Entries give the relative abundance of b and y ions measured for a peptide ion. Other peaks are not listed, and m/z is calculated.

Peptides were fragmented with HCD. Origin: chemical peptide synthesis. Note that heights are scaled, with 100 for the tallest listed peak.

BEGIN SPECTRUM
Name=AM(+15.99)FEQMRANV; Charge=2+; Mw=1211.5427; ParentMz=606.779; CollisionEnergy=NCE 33
# Ion m/z	rel_int (%)	Ion
219.080	38	b2
366.148	6	b3
459.267	8	y4
495.191	3	b4
590.308	18	y5
718.366	32	y6
847.409	37	y7
994.477	100	y8
END SPECTRUM

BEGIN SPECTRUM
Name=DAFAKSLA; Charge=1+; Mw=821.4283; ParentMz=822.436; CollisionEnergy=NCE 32
# Ion m/z	rel_int (%)	Ion
187.071	10	b2
334.140	100	b3
405.177	44	b4
418.266	30	y4
489.303	13	y5
533.272	9	b5
620.304	49	b6
636.372	4	y6
707.409	3	y7
733.388	13	b7
END SPECTRUM

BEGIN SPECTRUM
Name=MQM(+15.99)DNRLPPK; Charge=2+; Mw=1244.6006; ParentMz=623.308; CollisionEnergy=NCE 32
# Ion m/z	rel_int (%)	Ion
147.113	12	y1
244.166	27	y2
260.106	12	b2
341.218	100	y3
396.660	12	b6^2
407.142	8	b3
453.202	23	b7^2
501.728	23	b8^2
522.169	8	b4
550.255	8	b9^2
557.787	8	y9^2
724.446	23	y6
792.313	15	b6
839.473	23	y7
905.397	46	b7
986.509	8	y8
1002.450	8	b8
END SPECTRUM

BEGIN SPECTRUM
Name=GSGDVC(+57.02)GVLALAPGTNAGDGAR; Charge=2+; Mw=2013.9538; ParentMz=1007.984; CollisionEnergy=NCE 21
# Ion m/z	rel_int (%)	Ion
732.298	12	b8
845.382	12	b9
915.428	100	y10
916.419	53	b10
986.465	53	y11
1029.503	29	b11
1099.549	24	y12
1100.541	47	b12
1170.586	18	y13
1283.670	18	y14
END SPECTRUM

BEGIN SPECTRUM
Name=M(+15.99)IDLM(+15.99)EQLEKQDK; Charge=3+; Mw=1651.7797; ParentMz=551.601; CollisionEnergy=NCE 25
# Ion m/z	rel_int (%)	Ion
147.113	5	y1
261.127	14	b2
376.154	5	b3
380.714	2	y6^2
444.743	5	y7^2
509.264	23	y8^2
518.293	2	y4
582.782	12	y9^2
639.324	17	y10^2
647.336	3	y5
696.837	100	y11^2
753.379	15	y12^2
760.420	6	y6
END SPECTRUM

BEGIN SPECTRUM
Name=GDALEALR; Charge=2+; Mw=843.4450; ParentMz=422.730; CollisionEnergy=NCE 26
# Ion m/z	rel_int (%)	Ion
173.056	12	b2
175.119	7	y1
244.093	28	b3
288.203	4	y2
301.187	4	y5^2
336.706	1	y6^2
357.177	2	b4
359.240	27	y3
488.283	100	y4
601.367	39	y5
672.404	25	y6
END SPECTRUM

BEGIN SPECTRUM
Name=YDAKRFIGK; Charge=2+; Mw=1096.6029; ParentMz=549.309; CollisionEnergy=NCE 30
# Ion m/z	rel_int (%)	Ion
147.113	64	y1
204.134	36	y2
279.098	14	b2
410.264	100	y7^2
447.745	7	b7^2
467.777	29	y8^2
620.388	14	y5
819.520	14	y7
894.483	21	b7
934.547	7	y8
951.505	14	b8
END SPECTRUM

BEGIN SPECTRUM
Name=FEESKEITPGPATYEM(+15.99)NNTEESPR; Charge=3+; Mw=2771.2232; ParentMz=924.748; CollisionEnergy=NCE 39
# Ion m/z	rel_int (%)	Ion
175.119	37	y1
272.172	70	y2
277.118	83	b2
359.204	100	y3
406.161	26	b3
488.246	63	y4
493.193	14	b4
617.289	40	y5
621.288	12	b5
718.337	44	y6
750.330	45	b6
832.380	34	y7
863.415	23	b7
904.891	2	y16^2
946.422	65	y8
964.462	20	b8
1093.458	13	y9
1118.536	10	b10
1222.500	11	y10
1385.564	7	y11
1486.611	3	y12
END SPECTRUM

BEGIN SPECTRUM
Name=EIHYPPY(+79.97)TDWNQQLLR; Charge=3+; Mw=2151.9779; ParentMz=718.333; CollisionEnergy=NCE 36
# Ion m/z	rel_int (%)	Ion
175.119	85	y1
243.134	5	b2
288.203	50	y2
320.658	4	b5^2
380.193	73	b3
401.287	46	y3
529.346	46	y4
543.256	27	b4
657.404	75	y5
771.447	100	y6
805.872	4	y12^2
957.526	23	y7
1072.553	17	y8
1173.601	7	y9
1196.466	14	b9
END SPECTRUM

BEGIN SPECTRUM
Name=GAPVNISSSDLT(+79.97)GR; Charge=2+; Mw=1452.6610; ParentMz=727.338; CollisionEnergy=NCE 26
# Ion m/z	rel_int (%)	Ion
129.066	1	b2
175.119	2	y1
226.119	10	b3
232.140	12	y2
325.187	7	b4
413.154	2	y3
439.230	6	b5
526.238	2	y4
552.314	16	b6
639.346	5	b7
641.265	4	y5
663.308	100	y12^2
728.297	6	y6
815.329	14	y7
902.362	66	y8
1015.446	19	y9
1129.489	39	y10
1228.557	6	y11
END SPECTRUM